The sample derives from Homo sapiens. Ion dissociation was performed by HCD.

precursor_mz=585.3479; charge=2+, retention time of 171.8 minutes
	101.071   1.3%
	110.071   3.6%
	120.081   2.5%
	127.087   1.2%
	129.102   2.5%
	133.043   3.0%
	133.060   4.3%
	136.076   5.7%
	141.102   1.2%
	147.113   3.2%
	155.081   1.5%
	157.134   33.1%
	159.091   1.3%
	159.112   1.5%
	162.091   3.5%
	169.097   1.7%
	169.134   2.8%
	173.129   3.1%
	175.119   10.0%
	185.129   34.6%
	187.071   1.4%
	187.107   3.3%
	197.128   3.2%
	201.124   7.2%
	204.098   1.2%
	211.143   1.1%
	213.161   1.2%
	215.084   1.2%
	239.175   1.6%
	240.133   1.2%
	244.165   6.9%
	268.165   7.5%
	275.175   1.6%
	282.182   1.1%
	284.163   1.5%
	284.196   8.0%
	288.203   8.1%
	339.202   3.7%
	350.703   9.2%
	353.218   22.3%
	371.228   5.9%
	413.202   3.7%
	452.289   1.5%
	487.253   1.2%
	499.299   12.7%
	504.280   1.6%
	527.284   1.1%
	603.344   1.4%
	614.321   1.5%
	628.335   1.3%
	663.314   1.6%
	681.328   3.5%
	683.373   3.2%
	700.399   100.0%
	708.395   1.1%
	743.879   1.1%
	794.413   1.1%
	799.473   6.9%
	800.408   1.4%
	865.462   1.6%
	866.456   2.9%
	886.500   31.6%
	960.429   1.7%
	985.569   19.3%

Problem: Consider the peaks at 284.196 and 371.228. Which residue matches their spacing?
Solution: The step is 87.032; serine (S) has residue mass 87.032 and matches it.

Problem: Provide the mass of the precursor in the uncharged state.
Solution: Using (m/z − 1.00728) × 2, the mass is 1168.681 Da.

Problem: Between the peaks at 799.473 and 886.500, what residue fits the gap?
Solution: Gap: 87.027 | Match: serine (S) | Residue mass: 87.032

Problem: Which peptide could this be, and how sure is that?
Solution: AIVSVPVSEIR
Reliability: 0.99
Lower-ranked matches: nothing close

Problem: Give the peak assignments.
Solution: 700.399: y6, 185.129: b2, 157.134: a2, 886.500: y8, 353.218: b4-H2O, 985.569: y9, 175.119: y1, 350.703: y6^2, 288.203: y2, 284.196: b3, 799.473: y7, 371.228: b4, 413.202: PVSE internal, 187.107: VS internal, 683.373: y6-NH3, 197.128: VP internal, 169.134: VP-CO internal, 169.097: VS-H2O internal, 504.280: y4, 284.163: SVP internal, 452.289: b5-H2O, 159.112: VS-CO internal, 603.344: y5, 487.253: y4-NH3, 213.161: IV internal

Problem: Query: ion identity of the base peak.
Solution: The peak at m/z 700.399 is the ion y6, which here means the last 6 residues (PVSEIR), charge 1+.

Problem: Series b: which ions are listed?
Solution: b2, b3 and b4.

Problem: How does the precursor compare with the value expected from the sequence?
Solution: That is an error of -0.3 ppm, since the calculated m/z is 585.3481.